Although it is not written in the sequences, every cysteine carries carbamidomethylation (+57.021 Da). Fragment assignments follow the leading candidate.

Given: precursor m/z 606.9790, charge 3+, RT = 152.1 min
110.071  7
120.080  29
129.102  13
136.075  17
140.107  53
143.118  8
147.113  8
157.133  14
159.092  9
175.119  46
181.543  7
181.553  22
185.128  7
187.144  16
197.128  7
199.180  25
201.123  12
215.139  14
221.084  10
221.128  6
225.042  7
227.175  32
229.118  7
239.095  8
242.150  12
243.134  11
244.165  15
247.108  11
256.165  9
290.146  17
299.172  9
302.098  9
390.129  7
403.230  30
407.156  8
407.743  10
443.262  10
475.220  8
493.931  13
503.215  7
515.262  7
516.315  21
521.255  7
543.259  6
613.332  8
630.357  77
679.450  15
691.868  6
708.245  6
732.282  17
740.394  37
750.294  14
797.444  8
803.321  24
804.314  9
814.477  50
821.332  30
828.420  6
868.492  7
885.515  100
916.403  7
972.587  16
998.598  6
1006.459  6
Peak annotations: 175.119 -> y1 | 290.146 -> y2 | 403.230 -> y3 | 516.315 -> y4 | 630.357 -> y5 | 814.477 -> y6 | 407.743 -> y6²⁺ | 885.515 -> y7 | 443.262 -> y7²⁺ | 998.598 -> y8 | 407.156 -> b3 | 750.294 -> b6 | 821.332 -> b7 | 613.332 -> y5-NH3 | 797.444 -> y6-NH3 | 868.492 -> y7-NH3 | 390.129 -> b3-NH3 | 503.215 -> b4-NH3 | 732.282 -> b6-H2O | 803.321 -> b7-H2O | 916.403 -> b8-H2O | 157.133 -> internal AI-CO | 185.128 -> internal AI | 199.180 -> internal LI-CO | 201.123 -> internal DI-CO | 227.175 -> internal LI | 229.118 -> internal DI | 256.165 -> internal AK[+56.0262] | 299.172 -> internal K[+56.0262]N | 302.098 -> internal DDA | 136.075 -> imm(Y)
Peptide: QYDIDDAIAK[+56.0262]NLIDR
ID confidence: good, 90%
PTMs: propionylation on K10
Chemical formula: C79H127N21O28
Calculated monoisotopic mass: 1817.9159 Da
Error: -0.4 ppm
Matched intensity: 61%
Neutral mass: 1817.915 Da
Order taken from the database: Q1-D3, I4-D6

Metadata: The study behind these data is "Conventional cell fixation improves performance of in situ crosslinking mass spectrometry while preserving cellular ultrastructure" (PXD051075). Species in the dataset: Escherichia coli and Homo sapiens. Enzyme: trypsin. Fragmentation: HCD; instrument: Orbitrap Eclipse.